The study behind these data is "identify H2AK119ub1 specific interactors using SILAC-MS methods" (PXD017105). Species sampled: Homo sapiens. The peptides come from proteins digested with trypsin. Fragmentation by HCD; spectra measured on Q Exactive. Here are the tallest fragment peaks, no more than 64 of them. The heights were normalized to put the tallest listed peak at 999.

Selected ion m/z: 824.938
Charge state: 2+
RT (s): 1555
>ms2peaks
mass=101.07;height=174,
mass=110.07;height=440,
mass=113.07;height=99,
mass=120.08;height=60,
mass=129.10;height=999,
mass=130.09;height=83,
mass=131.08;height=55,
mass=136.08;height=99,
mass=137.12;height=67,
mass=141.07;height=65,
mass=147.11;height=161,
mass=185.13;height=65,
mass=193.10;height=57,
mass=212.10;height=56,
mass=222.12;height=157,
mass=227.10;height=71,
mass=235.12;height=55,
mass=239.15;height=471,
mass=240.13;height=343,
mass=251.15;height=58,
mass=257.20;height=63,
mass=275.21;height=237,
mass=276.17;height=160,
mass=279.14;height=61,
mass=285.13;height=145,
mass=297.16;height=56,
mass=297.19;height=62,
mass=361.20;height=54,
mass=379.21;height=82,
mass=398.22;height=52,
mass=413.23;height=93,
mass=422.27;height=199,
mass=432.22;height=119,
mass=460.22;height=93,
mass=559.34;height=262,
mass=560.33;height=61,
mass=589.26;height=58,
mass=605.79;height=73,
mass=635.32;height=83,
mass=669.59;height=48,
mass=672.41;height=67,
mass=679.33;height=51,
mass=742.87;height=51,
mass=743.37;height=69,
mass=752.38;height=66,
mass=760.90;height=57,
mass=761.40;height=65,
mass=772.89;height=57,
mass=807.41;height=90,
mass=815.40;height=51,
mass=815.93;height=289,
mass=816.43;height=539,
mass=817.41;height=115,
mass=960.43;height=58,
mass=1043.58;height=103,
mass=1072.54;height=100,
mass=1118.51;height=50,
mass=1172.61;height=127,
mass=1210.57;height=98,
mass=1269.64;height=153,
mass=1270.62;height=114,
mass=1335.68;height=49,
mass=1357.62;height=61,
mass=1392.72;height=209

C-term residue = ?
It is lysine (K).

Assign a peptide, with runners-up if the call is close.
QKGYEEEIIHFKK [99%]

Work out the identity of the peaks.
101.07 a1; 110.07 imm(H); 120.08 imm(F); 129.10 y1-H2O; 130.09 y1-NH3; 136.08 imm(Y); 147.11 y1; 239.15 b2-H2O; 240.13 b2-NH3; 251.15 int(IH); 257.20 y2-H2O; 275.21 y2; 276.17 int(FK); 285.13 int(HF); 297.16 b3-NH3; 398.22 int(IHF); 413.23 int(HFK); 422.27 y3; 460.22 b4-NH3; 559.34 y4; 589.26 b5-NH3; 605.79 b10-NH3++; 672.41 y5; 679.33 b11-NH3++; 742.87 b12-H2O++; 743.37 b12-NH3++; 752.38 y12-NH3++; 760.90 y12++; 761.40 y12++ isotope; 815.93 p-H2O++; 816.43 p-NH3++; 960.43 b8-NH3; 1043.58 y8; 1072.54 b9-H2O; 1172.61 y9; 1210.57 b10-NH3; 1335.68 y10; 1357.62 b11-NH3; 1392.72 y11